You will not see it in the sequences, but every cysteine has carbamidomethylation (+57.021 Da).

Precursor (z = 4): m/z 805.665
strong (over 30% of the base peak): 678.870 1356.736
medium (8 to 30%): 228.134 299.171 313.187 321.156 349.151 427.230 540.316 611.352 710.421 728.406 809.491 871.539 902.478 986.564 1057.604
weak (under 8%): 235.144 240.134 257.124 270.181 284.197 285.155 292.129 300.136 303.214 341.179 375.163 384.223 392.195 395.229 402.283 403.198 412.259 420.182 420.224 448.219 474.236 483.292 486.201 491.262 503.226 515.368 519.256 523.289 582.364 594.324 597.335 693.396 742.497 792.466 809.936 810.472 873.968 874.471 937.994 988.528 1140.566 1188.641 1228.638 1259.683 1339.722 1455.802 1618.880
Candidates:
* NIAQIAVVMGSCTAGGAYVPAMADENIIVRK - 0.99
PTMs: only the fixed ones | Chemical formula: C138H231N39O43S3 | Share of listed intensity explained: 81% | Backbone bonds with an ion: 24 of 30 | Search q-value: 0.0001 | Source protein: Methylcrotonoyl-CoA carboxylase beta chain, mitochondrial (MCCC2, Q9HCC0) | Protein positions: 205-235 | Taxon: Homo sapiens | Order not shown by the fragments: N1-I2, G10-C12, G16-A17, N26-I27, R30-K31
Fragment matches:
228.134: b2
257.124: int(AGGA)
270.181: int(AVV)
284.197: int(IAV)
292.129: int(GAY)
299.171: b3
300.136: int(PAM)
303.214: y2
313.187: int(IAQ)
349.151: int(GGAY)
384.223: int(AQIA)
402.283: y3
412.259: int(QIAV)
427.230: b4
486.201: int(PAMAD)
515.368: y4
523.289: b5-NH3
540.316: b5
594.324: b6-NH3
611.352: b6
678.870: y12++
693.396: b7-NH3
710.421: b7
728.406: y13++
742.497: y6
792.466: b8-NH3
809.491: b8
809.936: y14++
871.539: y7
873.968: y16++
874.471: y16++ iso1
902.478: y17++
937.994: y18++
986.564: y8
988.528: y19++
1057.604: y9
1140.566: y22++
1188.641: y10
1259.683: y11
1356.736: y12
1455.802: y13
1618.880: y14

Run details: The origin of the sample is Homo sapiens. Conditions of this sample: strain: HepG2; material: cells; genotype: overexpression of Flag/SBP-tagged PHF2; extract: streptavidin affinity pull-down; treatment: bait: Flag/SBP-PHF2. Protease for the digest: trypsin. The spectra come from Q Exactive, and fragmentation was by HCD.